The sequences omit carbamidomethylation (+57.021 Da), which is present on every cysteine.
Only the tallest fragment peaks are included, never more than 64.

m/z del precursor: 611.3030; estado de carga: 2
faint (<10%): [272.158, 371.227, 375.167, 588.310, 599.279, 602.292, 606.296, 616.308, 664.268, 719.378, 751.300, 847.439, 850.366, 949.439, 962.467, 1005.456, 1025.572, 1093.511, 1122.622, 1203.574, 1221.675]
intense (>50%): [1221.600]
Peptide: KMDQLSSWAR
Certainty: 0.99
PTMs: none; Formula: C52H84N16O16S; Calculated monoisotopic mass: 1220.5972 Da; Intensity explained: 75%; Bond coverage: 5 of 9; Neutral mass: 1220.591 Da; Order taken from the database: S6-R10
Peaks accounted for: y5 at 606.296, y6 at 719.378, y7 at 847.439, y8 at 962.467, y9 at 1093.511, b3 at 375.167, b5 at 616.308, b5-NH3 at 599.279, a5 at 588.310, p-H2O^2+ at 602.292, p at 1221.600

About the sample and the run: Organism(s): Akkermansia muciniphila ATCC BAA-835. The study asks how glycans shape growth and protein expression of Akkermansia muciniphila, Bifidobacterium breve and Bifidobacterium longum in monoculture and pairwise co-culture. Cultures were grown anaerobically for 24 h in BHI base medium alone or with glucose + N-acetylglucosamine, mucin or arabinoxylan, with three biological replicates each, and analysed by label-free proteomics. Sample details: strain: ATCC BAA-835; treatment: monoculture; medium: BHI base medium; material: cell pellet; time: 24 h. The protease used was trypsin. Data were collected on timsTOF Pro.